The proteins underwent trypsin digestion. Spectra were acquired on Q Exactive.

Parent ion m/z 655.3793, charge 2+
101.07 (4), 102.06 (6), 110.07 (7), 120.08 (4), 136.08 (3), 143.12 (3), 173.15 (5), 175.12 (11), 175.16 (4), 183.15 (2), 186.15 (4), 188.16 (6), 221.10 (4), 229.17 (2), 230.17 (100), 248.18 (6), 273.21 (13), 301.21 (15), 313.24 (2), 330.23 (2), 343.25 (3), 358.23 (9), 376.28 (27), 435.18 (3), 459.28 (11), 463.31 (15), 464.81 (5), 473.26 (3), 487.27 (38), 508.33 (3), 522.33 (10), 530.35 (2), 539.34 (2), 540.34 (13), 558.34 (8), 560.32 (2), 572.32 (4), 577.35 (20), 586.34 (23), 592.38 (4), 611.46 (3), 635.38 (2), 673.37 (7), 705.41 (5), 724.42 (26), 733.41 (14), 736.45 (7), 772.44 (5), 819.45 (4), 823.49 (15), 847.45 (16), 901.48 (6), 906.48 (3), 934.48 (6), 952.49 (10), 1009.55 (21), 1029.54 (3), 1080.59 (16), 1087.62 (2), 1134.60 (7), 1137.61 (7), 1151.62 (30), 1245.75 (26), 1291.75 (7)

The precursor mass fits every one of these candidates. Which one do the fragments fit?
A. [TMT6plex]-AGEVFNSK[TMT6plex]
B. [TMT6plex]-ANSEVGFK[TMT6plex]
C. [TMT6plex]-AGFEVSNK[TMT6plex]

A, that is, [TMT6plex]-AGEVFNSK[TMT6plex]. Tally of matched b and y ions: 13 for A, 4 for B and 7 for C.

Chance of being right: 0.99
Interpreted peaks: 102.06: immonium E | 120.08: immonium F | 230.17: tag ion | 273.21: a1 | 301.21: b1 | 330.23: a2 | 358.23: b2 | 376.28: y1 | 459.28: a3 | 463.31: y2 | 487.27: b3 | 558.34: a4 | 560.32: y3-NH3 | 577.35: y3 | 586.34: b4 | 705.41: a5 | 724.42: y4 | 733.41: b5 | 819.45: a6 | 823.49: y5 | 847.45: b6 | 906.48: a7 | 934.48: b7 | 1009.55: y7